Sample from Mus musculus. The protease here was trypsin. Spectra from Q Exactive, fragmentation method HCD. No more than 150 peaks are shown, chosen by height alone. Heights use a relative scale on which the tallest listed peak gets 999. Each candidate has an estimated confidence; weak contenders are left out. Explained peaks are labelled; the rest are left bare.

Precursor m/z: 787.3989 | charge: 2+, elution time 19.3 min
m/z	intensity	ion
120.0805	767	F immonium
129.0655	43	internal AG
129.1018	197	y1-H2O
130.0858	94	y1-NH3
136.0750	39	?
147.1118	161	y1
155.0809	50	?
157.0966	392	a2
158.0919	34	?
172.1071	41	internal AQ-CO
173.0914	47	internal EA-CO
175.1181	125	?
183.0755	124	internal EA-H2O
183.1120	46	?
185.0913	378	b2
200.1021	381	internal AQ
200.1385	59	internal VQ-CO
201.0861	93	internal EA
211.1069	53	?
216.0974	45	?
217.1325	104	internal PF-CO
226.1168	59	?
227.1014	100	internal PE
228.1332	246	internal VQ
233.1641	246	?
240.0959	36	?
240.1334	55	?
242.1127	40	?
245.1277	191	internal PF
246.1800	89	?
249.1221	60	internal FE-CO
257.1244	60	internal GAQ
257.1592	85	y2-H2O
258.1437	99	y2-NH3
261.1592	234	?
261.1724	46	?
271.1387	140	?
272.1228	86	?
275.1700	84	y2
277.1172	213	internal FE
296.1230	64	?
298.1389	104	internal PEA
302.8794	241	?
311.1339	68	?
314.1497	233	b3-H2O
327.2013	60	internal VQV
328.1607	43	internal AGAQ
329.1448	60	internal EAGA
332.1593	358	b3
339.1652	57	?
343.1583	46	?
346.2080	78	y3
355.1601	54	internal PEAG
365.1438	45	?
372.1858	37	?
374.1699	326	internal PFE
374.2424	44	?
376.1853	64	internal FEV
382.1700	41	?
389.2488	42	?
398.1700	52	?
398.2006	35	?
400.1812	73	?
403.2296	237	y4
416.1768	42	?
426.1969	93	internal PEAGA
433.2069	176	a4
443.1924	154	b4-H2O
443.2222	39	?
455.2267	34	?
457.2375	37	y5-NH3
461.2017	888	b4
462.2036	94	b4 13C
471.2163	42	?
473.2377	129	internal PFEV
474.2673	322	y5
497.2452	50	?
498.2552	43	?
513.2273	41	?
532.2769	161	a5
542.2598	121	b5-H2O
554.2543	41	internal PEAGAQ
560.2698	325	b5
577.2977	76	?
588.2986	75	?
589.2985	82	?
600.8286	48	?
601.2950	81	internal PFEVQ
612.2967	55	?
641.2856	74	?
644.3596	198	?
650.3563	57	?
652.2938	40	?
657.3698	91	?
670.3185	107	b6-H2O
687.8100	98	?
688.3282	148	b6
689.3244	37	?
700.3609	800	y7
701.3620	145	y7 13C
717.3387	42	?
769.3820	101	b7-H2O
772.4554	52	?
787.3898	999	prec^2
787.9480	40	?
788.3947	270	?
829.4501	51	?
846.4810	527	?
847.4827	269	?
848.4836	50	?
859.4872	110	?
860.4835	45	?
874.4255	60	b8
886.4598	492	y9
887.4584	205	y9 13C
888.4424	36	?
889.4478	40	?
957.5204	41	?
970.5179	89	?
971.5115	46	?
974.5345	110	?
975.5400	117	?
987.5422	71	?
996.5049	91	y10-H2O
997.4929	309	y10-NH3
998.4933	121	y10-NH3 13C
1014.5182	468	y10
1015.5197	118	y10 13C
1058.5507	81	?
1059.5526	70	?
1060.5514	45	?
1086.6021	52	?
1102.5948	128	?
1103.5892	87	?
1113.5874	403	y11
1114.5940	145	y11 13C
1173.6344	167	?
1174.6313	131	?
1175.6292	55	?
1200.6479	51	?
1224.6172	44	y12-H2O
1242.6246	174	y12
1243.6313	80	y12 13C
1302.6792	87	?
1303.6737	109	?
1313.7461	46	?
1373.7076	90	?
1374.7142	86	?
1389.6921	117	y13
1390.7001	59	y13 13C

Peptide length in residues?
15 residues long.

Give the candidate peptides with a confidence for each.
SPFEVQVSPEAGAQK
Match probability: 99%
Looks chimeric with: FILNVQSKPTAEVK/2 at m/z 787.45, with y2 246.1800, b2 261.1592, b3 374.2424, y6 644.3596, y7 772.4554, y8 859.4872, y9 987.5422, y11 1200.6479, y12 1313.7461